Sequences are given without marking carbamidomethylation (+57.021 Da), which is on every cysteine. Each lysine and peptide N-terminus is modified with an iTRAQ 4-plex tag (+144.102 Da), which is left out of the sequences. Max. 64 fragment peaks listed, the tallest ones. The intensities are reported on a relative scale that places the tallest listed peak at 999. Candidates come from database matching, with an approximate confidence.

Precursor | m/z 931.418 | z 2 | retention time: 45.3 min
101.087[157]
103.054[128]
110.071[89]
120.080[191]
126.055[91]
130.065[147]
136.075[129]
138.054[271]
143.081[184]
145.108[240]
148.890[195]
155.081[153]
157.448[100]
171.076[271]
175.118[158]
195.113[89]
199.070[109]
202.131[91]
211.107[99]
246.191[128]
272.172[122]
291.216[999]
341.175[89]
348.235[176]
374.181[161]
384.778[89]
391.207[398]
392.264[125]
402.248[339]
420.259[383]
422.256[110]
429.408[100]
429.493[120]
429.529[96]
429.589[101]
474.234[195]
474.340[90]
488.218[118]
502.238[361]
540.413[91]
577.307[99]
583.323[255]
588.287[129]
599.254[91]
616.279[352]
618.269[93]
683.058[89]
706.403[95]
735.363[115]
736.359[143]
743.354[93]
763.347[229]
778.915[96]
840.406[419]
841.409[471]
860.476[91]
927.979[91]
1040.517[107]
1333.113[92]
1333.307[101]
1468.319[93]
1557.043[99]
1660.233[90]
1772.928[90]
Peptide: DNQNFCVPCYEK
Match confidence: 99%
PTMs: only the fixed ones
Elemental formula: C74[13C]6H120N20[15N]2O25S2
Theoretical neutral mass: 1860.8378 Da
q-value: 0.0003
Taxon: Homo sapiens
Ions assigned:
y1	291.22
y2	420.26
y3	583.32
y4	743.35
y5	840.41
b2	374.18
b3	502.24
b4	616.28
b5	763.35
y2-H2O	402.25
b4-NH3	599.25
a4	588.29
imm F	120.08
imm Y	136.08
cleaved tag	145.11

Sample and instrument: This sample is of Homo sapiens origin. Pooled tissue disrupted in liquid nitrogen, lysed in 0.5% SDS/100 mM TEAB, BCA assay; serum pooled and depleted with MARS-14 column; iTRAQ labelling; LC-MS/MS on LTQ Orbitrap. Recorded for this sample: material: brain vessel tissue; groups in itraq mix: control and three intracranial aneurysm subgroups (pooled). The sample was digested using trypsin. Mass spectrometer: LTQ Orbitrap. Fragmentation method: HCD.